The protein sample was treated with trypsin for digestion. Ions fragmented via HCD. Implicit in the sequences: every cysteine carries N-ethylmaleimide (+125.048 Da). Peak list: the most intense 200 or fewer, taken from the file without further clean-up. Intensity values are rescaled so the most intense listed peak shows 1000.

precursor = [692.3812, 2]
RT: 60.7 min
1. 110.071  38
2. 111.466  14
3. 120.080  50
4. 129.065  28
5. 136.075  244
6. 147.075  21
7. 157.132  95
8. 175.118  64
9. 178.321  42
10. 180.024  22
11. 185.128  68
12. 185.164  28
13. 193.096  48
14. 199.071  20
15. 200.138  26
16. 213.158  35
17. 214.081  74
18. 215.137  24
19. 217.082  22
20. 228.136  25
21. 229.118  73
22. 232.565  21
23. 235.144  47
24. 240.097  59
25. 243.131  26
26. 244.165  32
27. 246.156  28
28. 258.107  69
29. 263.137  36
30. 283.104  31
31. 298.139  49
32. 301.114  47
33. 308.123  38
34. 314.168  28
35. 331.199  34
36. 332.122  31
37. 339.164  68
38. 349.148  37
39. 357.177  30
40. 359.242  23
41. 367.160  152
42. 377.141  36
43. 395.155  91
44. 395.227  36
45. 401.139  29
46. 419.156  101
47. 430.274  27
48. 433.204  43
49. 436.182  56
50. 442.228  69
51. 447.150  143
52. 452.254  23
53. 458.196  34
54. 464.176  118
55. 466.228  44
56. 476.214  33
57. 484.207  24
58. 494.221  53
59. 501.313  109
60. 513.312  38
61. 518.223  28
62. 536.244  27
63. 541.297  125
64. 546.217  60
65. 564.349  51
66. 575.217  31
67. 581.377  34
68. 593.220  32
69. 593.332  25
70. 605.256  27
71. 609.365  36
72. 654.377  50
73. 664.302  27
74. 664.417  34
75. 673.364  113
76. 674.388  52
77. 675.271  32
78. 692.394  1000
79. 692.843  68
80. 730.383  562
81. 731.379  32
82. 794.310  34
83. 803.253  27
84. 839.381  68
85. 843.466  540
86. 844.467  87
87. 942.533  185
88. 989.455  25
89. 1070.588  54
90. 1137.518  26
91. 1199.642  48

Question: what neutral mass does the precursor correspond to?
1382.748 Da, i.e. (m/z − 1.00728) × 2.

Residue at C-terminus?
R, that is, arginine.

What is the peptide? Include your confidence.
* ALEQVLGGDAALAR (99%)

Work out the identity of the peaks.
175.12 (y1), 246.16 (y2), 359.24 (y3), 430.27 (y4), 501.31 (y5), 673.36 (y7), 730.38 (y8), 843.47 (y9), 942.53 (y10), 1070.59 (y11), 1199.64 (y12), 185.13 (b2), 314.17 (b3), 442.23 (b4), 541.30 (b5), 654.38 (b6), 357.18 (y8-NH3++), 157.13 (a2), 185.16 (internal VL-CO), 213.16 (internal VL), 215.14 (internal LE-CO), 240.10 (internal EQ-H2O), 243.13 (internal LE), 258.11 (internal EQ), 301.11 (internal GGDA), 844.47 (y9 M+1)

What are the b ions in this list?
b2, b3, b4, b5 and b6.

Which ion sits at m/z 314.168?
At m/z 314.168 the ion is b3, which denotes the first 3 residues (ALE), charge 1+.